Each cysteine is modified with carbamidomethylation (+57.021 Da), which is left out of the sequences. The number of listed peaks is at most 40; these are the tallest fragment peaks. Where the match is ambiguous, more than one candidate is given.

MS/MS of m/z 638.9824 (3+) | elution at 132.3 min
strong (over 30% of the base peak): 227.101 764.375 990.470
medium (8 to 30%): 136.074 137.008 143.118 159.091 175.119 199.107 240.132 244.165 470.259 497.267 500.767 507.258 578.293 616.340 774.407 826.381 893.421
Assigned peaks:
y8: 990.47
y6: 764.38
internal-PE: 227.10
y5: 578.29
internal-PE-CO: 199.11
W immonium: 159.09
y4: 507.26
internal-PAA: 240.13
y7: 893.42
b9: 826.38
b6: 497.27
Shortlist:
1. ASPAAVEEAVPEWASCLK 0.90
Mods: only the fixed ones; Chemical formula: C84H131N21O28S; Matched intensity: 69%; Bond coverage: 7 of 17; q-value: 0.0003; Neutral mass: 1913.925 Da

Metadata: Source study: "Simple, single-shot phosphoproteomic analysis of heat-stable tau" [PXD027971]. The study covers Macaca mulatta and Rattus norvegicus. Heat-stable (boiled, high salt, beta-mercaptoethanol) brain lysate; DTT or TCEP reduction, iodoacetamide alkylation, trypsin digestion, C18 desalting; total or TiO2-enriched phosphopeptides; nanoAcquity C18 140 min gradient, Q Exactive Plus, top-20 DDA HCD. Experimental condition: material: dorsolateral prefrontal cortex; time: 19.5 years of age; age group: aged, low tau phosphorylation; extract: heat-stable fraction, total lysate (unenriched). Proteolysis: trypsin.